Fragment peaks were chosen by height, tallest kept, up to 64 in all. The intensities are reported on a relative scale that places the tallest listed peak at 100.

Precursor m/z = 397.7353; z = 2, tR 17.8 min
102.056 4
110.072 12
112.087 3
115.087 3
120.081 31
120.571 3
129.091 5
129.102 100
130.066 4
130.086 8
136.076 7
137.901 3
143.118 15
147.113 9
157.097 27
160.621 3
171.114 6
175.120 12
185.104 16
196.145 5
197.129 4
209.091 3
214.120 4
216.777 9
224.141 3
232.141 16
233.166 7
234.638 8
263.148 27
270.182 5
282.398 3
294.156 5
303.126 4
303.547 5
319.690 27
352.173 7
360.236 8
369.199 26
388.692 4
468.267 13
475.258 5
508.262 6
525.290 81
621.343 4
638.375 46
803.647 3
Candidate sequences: {"GVLGVHGR": 0.99}
Modified residues: none; Formula: C34H59N13O9; Calculated monoisotopic mass: 793.4559 Da; Mass error: +0.2 ppm; Explained intensity: 73%; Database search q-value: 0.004; Specificity: one end was not made by the enzyme
Ions assigned: {"immonium H": 110.072, "immonium R-NH3": 112.087, "a2": 129.102, "int(LG-CO)": 143.118, "b2": 157.097, "int(LG)": 171.114, "y1": 175.120, "y2": 232.141, "y4++": 234.638, "y5++": 263.148, "b3": 270.182, "int(GVH)": 294.156, "y6++": 319.690, "y3-NH3": 352.173, "y3": 369.199, "y4": 468.267, "y5-NH3": 508.262, "y5": 525.290, "y6-NH3": 621.343, "y6": 638.375}

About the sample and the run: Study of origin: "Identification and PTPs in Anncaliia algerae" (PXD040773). Sample origin: Anncaliia algerae. The study sought new polar tube proteins of the microsporidian Anncaliia algerae. Polar tubes were purified from germinated spores, and their proteins were extracted in three ways (total extract, SDS extract, and sequential SDS then DTT extract) and identified by LC-MS/MS. Sample details: material: purified polar tubes from germinated spores; extract: total extract: 2.5% SDS with 100 mM DTT. enzyme=trypsin. Mass spectrometer: Q Exactive HF. Fragmentation method: HCD.